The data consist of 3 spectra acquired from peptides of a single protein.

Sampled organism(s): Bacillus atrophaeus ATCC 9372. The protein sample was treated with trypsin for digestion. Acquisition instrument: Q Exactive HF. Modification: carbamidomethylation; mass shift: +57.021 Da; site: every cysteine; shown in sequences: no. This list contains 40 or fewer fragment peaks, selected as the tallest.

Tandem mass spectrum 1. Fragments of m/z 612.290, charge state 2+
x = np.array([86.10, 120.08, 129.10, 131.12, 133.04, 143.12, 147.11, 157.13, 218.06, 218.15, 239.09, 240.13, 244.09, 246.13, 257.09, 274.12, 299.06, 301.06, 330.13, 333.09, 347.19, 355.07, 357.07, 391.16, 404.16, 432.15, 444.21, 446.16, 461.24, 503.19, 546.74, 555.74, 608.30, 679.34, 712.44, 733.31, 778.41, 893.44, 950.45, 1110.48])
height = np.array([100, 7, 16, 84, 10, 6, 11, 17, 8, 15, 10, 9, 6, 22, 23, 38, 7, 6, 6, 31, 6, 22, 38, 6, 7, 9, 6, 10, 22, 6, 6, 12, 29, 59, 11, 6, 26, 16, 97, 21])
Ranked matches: {"LCGDVAFNEAK": "99%"}
Peak annotations: 147.11: y1 | 218.15: y2 | 347.19: y3 | 461.24: y4 | 608.30: y5 | 679.34: y6 | 778.41: y7 | 893.44: y8 | 950.45: y9 | 1110.48: y10 | 555.74: y10^2 | 274.12: b2 | 446.16: b4 | 129.10: y1-H2O | 444.21: y4-NH3 | 546.74: y10-H2O^2 | 246.13: a2 | 218.06: internal CG | 244.09: internal NE | 333.09: internal CGD | 391.16: internal FNE | 432.15: internal CGDV | 86.10: L/I immonium | 120.08: F immonium | 133.04: C(cam) immonium

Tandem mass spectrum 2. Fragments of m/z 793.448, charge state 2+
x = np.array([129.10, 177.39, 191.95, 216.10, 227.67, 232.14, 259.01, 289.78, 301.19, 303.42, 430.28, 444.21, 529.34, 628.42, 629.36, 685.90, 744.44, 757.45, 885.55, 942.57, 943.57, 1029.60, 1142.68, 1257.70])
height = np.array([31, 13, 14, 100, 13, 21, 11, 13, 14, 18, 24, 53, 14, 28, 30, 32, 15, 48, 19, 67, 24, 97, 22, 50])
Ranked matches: {"TNIDLSGKEVVVVGR": "99%"}
Peak annotations: 232.14: y2 | 430.28: y4 | 529.34: y5 | 628.42: y6 | 757.45: y7 | 885.55: y8 | 942.57: y9 | 1029.60: y10 | 1142.68: y11 | 1257.70: y12 | 629.36: y12^2 | 685.90: y13^2 | 216.10: b2 | 444.21: b4 | 301.19: a3

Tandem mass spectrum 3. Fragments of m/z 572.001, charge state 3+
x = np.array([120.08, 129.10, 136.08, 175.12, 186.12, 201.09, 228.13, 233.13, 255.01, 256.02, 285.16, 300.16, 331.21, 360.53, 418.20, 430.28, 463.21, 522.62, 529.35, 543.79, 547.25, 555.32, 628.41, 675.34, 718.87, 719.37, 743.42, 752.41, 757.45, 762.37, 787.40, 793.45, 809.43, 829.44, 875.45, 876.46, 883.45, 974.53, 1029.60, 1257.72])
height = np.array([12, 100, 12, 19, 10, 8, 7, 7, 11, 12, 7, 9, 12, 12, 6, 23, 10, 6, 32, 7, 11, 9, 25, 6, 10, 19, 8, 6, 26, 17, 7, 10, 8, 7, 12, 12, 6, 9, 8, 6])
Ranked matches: {"KTNIDLSGKEVVVVGR": "99%"}
Peak annotations: 175.12: y1 | 331.21: y3 | 430.28: y4 | 529.35: y5 | 628.41: y6 | 757.45: y7 | 1029.60: y10 | 1257.72: y12 | 793.45: y15^2 | 829.44: b8 | 543.79: b10^2
Likely co-fragmented peptide: FKAEVYVLSKEEGGR, 3+, precursor 571.31. Ions: 418.20: y4 | 547.25: y5 | 675.34: y6 | 762.37: y7 | 875.45: y8 | 974.53: y9

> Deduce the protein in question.
Bifunctional protein FolD (folD, A0ABN3ZBN6).

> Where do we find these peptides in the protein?
KTNIDLSGKEVVVVGR (151-166), TNIDLSGKEVVVVGR (152-166), LCGDVAFNEAK (239-249).

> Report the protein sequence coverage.
The peptides cover 27 of the 283 residues, i.e. 10%.